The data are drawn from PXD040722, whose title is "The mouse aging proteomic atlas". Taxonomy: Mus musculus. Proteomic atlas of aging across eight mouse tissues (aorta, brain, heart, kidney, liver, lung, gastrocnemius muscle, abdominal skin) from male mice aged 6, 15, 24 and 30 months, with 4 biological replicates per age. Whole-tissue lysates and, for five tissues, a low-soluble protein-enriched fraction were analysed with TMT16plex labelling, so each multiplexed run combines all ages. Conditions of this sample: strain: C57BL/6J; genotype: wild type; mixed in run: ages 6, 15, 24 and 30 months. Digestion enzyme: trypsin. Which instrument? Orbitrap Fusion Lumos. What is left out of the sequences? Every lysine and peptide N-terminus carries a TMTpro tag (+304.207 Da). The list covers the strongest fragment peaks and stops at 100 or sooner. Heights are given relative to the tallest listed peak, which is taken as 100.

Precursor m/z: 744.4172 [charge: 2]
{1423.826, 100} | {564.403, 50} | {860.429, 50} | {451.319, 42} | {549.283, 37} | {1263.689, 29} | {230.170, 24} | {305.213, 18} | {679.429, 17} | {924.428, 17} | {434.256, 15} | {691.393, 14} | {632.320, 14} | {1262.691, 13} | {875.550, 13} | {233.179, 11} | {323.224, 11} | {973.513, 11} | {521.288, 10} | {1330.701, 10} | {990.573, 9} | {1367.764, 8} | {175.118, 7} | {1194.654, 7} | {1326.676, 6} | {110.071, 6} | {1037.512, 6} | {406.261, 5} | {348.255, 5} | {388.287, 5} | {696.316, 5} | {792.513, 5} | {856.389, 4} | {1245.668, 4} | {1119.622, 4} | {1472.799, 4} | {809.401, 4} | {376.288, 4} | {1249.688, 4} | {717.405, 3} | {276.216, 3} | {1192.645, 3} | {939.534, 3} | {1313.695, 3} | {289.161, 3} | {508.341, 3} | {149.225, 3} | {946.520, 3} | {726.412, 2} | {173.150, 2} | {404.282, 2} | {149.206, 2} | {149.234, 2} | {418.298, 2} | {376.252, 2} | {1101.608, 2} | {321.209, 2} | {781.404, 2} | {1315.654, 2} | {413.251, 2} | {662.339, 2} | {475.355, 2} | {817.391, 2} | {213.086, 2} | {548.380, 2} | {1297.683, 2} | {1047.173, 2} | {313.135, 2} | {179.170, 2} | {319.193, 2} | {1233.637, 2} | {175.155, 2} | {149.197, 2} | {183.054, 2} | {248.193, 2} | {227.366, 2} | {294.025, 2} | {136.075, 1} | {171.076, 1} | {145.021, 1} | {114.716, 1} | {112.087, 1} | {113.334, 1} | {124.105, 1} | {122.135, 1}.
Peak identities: 451.319 [y1 +K]; 564.403 [y2 +I]; 679.429 [y3 +D]; 792.513 [y4 +I]; 434.256 [b1 +E]; 549.283 [b2 +D]; 696.316 [b3 +M[Oxidation]]; 809.401 [b4 +I]; 924.428 [b5 +D]; 1037.512 [b6 +I]; 875.550 [y5-CH4SO]; 990.573 [y6-CH4SO]; 632.320 [b3-CH4SO]; 860.429 [b5-CH4SO]; 973.513 [b6-CH4SO]; 406.261 [a1]; 521.288 [a2]; 781.404 [a4]; 305.213 [intact tag]
Call: EDM[Oxidation]IDIK (very high)
Modifications: oxidation on M3; Theoretical neutral mass: 1486.8198 Da; Intensity explained: 47%; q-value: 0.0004; Protein: Ras-related protein Rab-6A (Rab6a, P35279); Taxon: Mus musculus; Observed mass: 1486.820 Da